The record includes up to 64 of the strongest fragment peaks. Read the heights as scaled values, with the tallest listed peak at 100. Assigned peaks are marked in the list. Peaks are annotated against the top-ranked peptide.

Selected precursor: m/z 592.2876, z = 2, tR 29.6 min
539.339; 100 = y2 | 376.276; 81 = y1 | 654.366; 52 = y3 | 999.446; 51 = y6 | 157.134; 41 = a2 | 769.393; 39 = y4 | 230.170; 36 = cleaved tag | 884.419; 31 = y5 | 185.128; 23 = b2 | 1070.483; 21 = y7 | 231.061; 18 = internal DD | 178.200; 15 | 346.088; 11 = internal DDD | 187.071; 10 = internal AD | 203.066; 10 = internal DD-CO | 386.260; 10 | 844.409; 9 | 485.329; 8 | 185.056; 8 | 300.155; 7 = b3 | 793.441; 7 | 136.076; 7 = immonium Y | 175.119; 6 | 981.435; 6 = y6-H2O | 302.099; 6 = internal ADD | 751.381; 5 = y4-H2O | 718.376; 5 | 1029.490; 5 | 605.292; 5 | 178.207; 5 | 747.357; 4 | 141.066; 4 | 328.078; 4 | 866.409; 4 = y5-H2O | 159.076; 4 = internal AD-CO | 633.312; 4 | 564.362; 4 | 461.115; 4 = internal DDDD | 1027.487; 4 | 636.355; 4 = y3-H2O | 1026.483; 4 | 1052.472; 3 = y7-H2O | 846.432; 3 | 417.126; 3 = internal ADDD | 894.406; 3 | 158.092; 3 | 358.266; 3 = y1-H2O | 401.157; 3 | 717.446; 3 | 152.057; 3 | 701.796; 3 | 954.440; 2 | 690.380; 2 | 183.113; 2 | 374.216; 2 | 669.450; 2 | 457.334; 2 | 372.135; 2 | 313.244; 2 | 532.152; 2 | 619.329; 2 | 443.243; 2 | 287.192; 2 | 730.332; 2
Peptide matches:
#1 LADDDDYK[TMT6plex] - 0.99
Elemental formula: C48[13C]4H79N10[15N]O20
Theoretical neutral mass: 1182.5607 Da
Matched intensity: 78%
Cleavages seen: 7 of 7
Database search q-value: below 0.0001
From protein: Spectrin alpha chain, erythrocytic 1 (Spta1, P08032)
Order not shown by the fragments: none

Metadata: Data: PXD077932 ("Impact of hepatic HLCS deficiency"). Origin (species): Mus musculus. Conditions of this sample: run type: fraction series; material: liver; genotype: Hlcs floxed; time: 24 h fasted; tmt mix: eGFP-injected control and iCre-injected Hlcs liver knockout; fraction: 20. The peptides result from digestion with trypsin. Acquisition: HCD on Orbitrap Fusion Lumos.